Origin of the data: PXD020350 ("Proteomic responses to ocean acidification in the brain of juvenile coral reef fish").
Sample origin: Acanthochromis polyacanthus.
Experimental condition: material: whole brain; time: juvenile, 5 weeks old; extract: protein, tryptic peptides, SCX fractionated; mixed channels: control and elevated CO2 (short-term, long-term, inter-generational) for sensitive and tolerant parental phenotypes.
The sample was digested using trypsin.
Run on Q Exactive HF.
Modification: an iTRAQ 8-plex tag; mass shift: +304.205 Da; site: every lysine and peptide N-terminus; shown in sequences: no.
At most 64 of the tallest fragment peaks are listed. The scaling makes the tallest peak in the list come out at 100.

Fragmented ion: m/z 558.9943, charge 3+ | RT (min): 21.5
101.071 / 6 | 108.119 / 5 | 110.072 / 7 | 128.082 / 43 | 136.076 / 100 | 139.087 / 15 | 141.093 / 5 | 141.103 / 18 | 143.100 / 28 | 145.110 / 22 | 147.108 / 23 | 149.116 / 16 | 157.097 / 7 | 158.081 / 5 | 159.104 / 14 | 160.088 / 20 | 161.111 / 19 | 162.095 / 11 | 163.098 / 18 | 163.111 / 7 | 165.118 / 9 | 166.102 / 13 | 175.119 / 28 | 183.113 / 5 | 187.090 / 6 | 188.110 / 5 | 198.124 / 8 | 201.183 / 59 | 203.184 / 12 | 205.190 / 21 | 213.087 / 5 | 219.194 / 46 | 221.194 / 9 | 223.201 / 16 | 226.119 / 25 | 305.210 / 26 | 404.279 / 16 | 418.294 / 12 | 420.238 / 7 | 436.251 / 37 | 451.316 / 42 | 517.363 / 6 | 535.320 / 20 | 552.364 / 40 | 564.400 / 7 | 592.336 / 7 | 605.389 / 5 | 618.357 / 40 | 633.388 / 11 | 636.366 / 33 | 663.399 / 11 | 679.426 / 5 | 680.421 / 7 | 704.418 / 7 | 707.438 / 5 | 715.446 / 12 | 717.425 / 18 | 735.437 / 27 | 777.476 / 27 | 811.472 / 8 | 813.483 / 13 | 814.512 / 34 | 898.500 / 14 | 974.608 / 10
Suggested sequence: MVTVYPQTK (good)
Modifications: only the fixed ones
Theoretical neutral mass: 1673.9636 Da
Precursor error: -1.5 ppm
Backbone bonds with an ion: 8 of 8
What each peak is:
mz,ion
136.076,imm Y
451.316,y1
618.357,b3-H2O
552.364,y2
436.251,b1
636.366,b3
735.437,b4
777.476,y4
305.210,whole tag
535.320,b2
717.425,b4-H2O
898.500,b5
663.399,y3-NH3
680.421,y3
101.071,imm Q
707.438,a4